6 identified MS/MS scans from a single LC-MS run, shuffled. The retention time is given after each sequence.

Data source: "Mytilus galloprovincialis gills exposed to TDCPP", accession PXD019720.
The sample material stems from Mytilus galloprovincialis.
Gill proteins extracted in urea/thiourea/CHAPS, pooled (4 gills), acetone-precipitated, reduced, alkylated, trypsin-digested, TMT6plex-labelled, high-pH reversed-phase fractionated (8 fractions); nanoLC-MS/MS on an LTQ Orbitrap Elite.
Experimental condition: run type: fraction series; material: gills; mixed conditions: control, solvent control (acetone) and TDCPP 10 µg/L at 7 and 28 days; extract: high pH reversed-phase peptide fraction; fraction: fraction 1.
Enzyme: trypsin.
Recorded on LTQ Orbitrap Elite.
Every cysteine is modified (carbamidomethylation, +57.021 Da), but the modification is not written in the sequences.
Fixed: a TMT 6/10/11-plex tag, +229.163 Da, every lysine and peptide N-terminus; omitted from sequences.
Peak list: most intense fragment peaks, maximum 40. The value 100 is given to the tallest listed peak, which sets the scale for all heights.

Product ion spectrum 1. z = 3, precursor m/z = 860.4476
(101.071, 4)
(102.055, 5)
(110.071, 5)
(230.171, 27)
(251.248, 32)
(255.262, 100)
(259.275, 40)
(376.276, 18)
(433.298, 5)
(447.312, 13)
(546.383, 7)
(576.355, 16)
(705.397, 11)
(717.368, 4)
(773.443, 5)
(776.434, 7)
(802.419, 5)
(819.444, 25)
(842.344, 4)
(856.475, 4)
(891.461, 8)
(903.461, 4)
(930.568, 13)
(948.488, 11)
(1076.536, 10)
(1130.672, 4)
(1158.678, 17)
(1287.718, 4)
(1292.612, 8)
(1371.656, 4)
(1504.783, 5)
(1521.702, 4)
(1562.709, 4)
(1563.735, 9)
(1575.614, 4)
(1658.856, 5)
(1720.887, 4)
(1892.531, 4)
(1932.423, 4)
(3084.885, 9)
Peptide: KIDDVEESEQENEEAK (0.99)
Peak annotations:
mz,ion
101.071,Imm-Q
102.055,Imm-E
230.171,tag ion
376.276,y(1)
447.312,y(2)
576.355,y(3)
705.397,y(4)
802.419,y(5)-NH3
819.444,y(5)
930.568,b(4)
948.488,y(6)
1076.536,y(7)
1158.678,b(6)
1287.718,b(7)
1292.612,y(9)
Retention time: 88.7 min

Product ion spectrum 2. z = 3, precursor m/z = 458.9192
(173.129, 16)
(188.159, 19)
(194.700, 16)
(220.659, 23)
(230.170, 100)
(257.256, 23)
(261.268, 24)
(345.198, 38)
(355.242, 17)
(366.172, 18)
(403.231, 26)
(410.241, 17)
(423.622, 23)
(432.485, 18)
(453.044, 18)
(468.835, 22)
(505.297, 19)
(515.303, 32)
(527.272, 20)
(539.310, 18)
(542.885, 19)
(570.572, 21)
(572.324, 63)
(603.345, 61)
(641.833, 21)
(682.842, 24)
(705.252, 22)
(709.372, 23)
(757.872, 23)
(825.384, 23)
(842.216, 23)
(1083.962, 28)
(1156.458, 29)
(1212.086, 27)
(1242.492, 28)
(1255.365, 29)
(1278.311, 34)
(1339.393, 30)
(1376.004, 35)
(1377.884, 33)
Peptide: DVAGAESLVER (0.98)
Peak annotations:
mz,ion
230.170,tag ion
345.198,b(1)
403.231,y(3)
515.303,b(3)
572.324,b(4)
603.345,y(5)
Retention time: 103.4 min

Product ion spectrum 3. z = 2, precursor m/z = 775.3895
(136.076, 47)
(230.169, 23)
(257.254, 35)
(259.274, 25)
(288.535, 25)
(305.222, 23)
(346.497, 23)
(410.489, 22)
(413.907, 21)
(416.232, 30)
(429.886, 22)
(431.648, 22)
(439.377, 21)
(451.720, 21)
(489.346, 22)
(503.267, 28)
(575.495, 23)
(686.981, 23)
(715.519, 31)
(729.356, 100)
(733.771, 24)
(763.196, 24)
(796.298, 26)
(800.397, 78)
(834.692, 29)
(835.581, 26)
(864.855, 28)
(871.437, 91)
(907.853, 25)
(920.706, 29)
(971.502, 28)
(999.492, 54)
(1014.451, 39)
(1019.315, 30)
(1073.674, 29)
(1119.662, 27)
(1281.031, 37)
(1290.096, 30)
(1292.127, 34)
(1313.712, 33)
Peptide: ADSPEAAQYQQL (0.98)
Peak annotations:
mz,ion
136.076,Imm-Y
230.169,tag ion
416.232,b(2)
503.267,b(3)
729.356,b(5)
800.397,b(6)
871.437,b(7)
971.502,a(8)
999.492,b(8)
Retention time: 112.7 min

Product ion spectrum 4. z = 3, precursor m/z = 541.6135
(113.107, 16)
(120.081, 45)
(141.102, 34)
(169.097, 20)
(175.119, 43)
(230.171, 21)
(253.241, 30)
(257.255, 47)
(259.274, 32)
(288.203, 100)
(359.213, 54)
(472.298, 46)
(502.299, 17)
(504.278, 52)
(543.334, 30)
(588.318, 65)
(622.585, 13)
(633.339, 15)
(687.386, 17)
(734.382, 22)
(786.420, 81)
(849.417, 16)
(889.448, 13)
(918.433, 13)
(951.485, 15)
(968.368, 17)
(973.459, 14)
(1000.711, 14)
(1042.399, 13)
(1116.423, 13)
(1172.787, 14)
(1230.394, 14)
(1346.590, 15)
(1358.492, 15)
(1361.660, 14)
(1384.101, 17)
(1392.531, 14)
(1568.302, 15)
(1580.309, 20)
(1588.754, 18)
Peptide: EATGVSDTMEVVR (0.99)
Peak annotations:
mz,ion
175.119,y(1)
230.171,tag ion
359.213,b(1)
502.299,y(4)
588.318,b(4)
633.339,y(5)
687.386,b(5)
734.382,y(6)
849.417,y(7)
889.448,b(7)
918.433,y(8)-H2O
Retention time: 98.3 min

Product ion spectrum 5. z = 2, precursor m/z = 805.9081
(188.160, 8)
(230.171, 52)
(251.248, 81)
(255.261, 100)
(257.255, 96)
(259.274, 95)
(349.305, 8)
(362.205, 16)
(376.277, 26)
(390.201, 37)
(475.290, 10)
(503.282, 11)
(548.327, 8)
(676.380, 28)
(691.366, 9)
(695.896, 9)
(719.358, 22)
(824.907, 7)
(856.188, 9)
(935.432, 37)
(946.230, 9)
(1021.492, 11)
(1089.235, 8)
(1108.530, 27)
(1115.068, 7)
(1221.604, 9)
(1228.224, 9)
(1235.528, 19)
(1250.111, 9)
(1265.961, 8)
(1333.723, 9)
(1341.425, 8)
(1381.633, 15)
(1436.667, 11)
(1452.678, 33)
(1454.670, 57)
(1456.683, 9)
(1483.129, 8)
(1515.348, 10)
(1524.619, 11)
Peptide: CISETDQGDK (0.99)
Peak annotations:
mz,ion
230.171,tag ion
362.205,a(1)
376.277,y(1)
390.201,b(1)
475.290,a(2)
503.282,b(2)
548.327,y(3)
676.380,y(4)
691.366,a(4)
719.358,b(4)
935.432,b(6)
1021.492,y(7)
1108.530,y(8)
1221.604,y(9)
1235.528,b(9)
Retention time: 65.6 min

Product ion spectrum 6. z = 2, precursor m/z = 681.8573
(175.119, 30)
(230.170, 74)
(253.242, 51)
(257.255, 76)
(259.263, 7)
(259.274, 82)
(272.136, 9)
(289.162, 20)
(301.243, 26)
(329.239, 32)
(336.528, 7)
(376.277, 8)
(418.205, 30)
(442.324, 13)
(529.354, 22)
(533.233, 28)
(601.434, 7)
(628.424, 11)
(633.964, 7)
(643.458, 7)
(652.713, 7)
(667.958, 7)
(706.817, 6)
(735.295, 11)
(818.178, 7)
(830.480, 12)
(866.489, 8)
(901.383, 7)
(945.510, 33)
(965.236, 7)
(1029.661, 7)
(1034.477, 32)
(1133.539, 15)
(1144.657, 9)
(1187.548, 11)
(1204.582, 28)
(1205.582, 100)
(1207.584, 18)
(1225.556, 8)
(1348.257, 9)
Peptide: VISVSDDENR (0.99)
Peak annotations:
mz,ion
175.119,y(1)
230.170,tag ion
272.136,y(2)-NH3
289.162,y(2)
301.243,a(1)
329.239,b(1)
418.205,y(3)
442.324,b(2)
529.354,b(3)
533.233,y(4)
628.424,b(4)
735.295,y(6)
830.480,b(6)
945.510,b(7)
1034.477,y(9)
Retention time: 79.2 min